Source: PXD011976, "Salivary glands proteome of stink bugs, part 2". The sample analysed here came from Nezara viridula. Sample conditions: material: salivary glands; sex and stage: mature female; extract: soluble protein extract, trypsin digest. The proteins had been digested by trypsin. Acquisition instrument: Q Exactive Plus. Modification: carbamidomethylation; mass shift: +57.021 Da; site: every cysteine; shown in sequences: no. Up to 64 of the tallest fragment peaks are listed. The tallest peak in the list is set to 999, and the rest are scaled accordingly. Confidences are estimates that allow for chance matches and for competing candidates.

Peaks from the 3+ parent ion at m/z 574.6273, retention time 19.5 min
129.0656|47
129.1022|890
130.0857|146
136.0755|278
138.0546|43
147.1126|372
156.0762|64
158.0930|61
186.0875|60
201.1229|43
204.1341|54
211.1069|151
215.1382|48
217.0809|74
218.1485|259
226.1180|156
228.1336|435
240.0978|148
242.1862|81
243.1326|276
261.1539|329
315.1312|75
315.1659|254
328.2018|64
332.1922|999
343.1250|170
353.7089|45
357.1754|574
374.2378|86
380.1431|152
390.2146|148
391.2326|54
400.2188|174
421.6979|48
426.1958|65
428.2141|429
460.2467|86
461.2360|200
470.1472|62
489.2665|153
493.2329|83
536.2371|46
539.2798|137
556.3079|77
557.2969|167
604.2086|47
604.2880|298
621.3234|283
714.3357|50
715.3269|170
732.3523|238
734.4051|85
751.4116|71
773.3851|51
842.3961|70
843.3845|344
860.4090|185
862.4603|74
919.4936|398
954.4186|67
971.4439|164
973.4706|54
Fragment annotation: 147.1126: y1 +K | 261.1539: y2 +N | 374.2378: y3 +I | 489.2665: y4 +D | 604.2880: y5 +D | 732.3523: y6 +Q | 860.4090: y7 +Q | 242.1862: b2 +LK | 621.3234: b5 +SEY | 734.4051: b6 +L | 862.4603: b7 +Q | 129.1022: y1-H2O | 130.0857: y1-NH3 | 714.3357: y6-H2O | 715.3269: y6-NH3 | 842.3961: y7-H2O | 843.3845: y7-NH3 | 421.6979: y7-H2O^2+ | 971.4439: y8-NH3 | 380.1431: internal-SEY | 136.0755: Y immonium
Hits: {"LKSEYLQQQDDINK": "almost certain"}
Mods: none | Calculated mass: 1720.8632 Da | Explained intensity: 41% | Cleavages seen: 10 of 13 | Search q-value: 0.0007 | From protein: Golgi integral membrane protein 4 (NEZAVI_LOCUS5616, A0A9P0EAQ6) | Protein positions: 169-182 | Stretches of unproven order: L1-K2, S3-Y5